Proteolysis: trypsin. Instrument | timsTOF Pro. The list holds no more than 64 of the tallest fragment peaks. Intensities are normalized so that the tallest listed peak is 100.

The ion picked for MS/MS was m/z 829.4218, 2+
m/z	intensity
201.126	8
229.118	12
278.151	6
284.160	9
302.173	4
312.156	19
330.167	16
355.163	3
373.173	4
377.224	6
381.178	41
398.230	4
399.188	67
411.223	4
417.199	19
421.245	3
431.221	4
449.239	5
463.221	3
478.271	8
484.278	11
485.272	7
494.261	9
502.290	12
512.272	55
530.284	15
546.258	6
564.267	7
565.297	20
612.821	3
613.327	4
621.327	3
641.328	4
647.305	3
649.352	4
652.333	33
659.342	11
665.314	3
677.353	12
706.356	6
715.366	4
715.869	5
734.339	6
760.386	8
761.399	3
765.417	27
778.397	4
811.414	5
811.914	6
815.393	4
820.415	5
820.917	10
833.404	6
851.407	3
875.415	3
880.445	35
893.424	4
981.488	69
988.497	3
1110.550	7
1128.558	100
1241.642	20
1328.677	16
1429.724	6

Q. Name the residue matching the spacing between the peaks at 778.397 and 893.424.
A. For a gap of 115.027, the match is aspartate (D), with residue mass 115.027.

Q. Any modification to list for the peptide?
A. No.

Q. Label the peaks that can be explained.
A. 377.22 y3+; 478.27 y4+; 565.30 y5+; 652.33 y6+; 765.42 y7+; 880.45 y8+; 981.49 y9+; 564.27 b5+; 677.35 b6+; 778.40 b7+; 893.42 b8+; 546.26 b5-H2O+; 659.34 b6-H2O+; 760.39 b7-H2O+; 875.42 b8-H2O+; 988.50 b9-H2O+; 649.35 a6+; 820.42 p-H2O++; 820.92 p-NH3++; 284.16 internal TSI-H2O; 302.17 internal TSI; 312.16 internal LTD-H2O; 330.17 internal LTD; 417.20 internal TDLS; 449.24 internal FTSI

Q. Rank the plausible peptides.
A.
  DFTSILTDLSSTMVK	99%

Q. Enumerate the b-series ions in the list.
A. b5, b6, b7 and b8.

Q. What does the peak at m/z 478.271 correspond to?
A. m/z 478.271 is assigned as y4+, that is, the last 4 residues (TMVK), charge 1+.

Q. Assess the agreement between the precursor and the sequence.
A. Compared with the calculated m/z (829.4213), the error amounts to +0.6 ppm.